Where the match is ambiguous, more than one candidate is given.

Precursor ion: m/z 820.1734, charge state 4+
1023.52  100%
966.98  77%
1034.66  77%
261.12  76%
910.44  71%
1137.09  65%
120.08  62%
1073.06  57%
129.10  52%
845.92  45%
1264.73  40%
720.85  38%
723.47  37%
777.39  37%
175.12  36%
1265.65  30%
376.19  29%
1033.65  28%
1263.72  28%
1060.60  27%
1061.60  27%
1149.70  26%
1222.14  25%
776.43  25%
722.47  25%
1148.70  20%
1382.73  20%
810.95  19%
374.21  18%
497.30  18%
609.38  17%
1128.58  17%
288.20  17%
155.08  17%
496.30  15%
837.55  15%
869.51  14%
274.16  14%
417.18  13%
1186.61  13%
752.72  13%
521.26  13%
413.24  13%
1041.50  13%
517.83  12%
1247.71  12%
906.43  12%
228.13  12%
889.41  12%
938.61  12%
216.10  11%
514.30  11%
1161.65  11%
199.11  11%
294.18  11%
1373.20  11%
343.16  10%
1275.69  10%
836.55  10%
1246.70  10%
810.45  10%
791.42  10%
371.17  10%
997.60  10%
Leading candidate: [+43.0058]-KFDVNTSAVQVLIEHIGNLDRAYEFAER
Reliability: 0.99
Mods: carbamylation on the N-terminus
Chemical formula: C145H225N41O46
Calculated monoisotopic mass: 3276.6527 Da
Order not shown by the fragments: K1-V4, N5-T6, G17-D20, R21-E27
Marked peaks: 120.08 = immonium F, 175.12 = y1, 216.10 = internal-NT, 228.13 = internal-VQ, 343.16 = internal-NLD, 417.18 = b3-NH3, 521.26 = y8^2+, 720.85 = y12^2+, 777.39 = y13^2+, 791.42 = y20^3+, 845.92 = y14^2+, 889.41 = b8-NH3, 906.43 = b8, 910.44 = y15^2+, 966.98 = y16^2+, 1023.52 = y17^2+, 1041.50 = y8, 1073.06 = y18^2+, 1128.58 = y19-NH3^2+, 1137.09 = y19^2+, 1186.61 = y20^2+, 1222.14 = y21^2+, 1265.65 = y22^2+, 1373.20 = y24^2+

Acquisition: The biological source of the sample is Homo sapiens. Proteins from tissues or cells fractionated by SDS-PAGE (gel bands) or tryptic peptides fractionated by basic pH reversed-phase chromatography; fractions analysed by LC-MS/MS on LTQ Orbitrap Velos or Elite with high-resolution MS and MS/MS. The sample: clinical group: histologically normal; time: adult; material: natural killer cells; extract: basic reversed-phase peptide fractionation; method: basic reversed-phase fractionation, LTQ Orbitrap Elite; fraction: 09. enzyme=trypsin. Fragmentation type: HCD.